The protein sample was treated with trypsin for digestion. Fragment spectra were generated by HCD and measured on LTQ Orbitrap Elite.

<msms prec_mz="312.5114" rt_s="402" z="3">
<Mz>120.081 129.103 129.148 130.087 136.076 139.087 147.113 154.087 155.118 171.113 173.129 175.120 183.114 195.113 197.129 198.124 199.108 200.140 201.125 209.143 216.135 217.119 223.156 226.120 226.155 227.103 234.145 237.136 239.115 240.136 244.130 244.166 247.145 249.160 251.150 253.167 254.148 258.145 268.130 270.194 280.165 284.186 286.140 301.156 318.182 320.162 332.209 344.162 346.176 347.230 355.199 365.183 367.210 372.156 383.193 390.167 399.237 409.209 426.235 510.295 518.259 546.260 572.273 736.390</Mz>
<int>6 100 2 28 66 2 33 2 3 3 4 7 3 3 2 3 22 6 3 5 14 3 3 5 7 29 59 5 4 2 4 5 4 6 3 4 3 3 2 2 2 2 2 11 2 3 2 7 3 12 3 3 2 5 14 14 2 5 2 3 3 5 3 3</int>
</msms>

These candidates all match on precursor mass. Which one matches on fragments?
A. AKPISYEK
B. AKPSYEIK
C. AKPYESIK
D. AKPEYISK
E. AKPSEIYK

AKPEYISK, option D. Matched b and y ions stand at 4 for A, 3 for B, 4 for C, 7 for D and 3 for E.

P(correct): 0.99
What each peak is:
mz,ion
147.11,y1+
234.15,y2+
347.23,y3+
510.30,y4+
736.39,y6+
200.14,b2+
426.24,b4+
129.10,y1-H2O+
130.09,y1-NH3+
216.14,y2-H2O+
217.12,y2-NH3+
183.11,b2-NH3+
280.17,b3-NH3+
409.21,b4-NH3+
572.27,b5-NH3+
173.13,int. IS-CO
199.11,int. PE-CO
201.13,int. IS
226.16,int. KP
227.10,int. PE
355.20,int. KPE
372.16,int. PEY-H2O
390.17,int. PEY
518.26,int. KPEY
136.08,Y immonium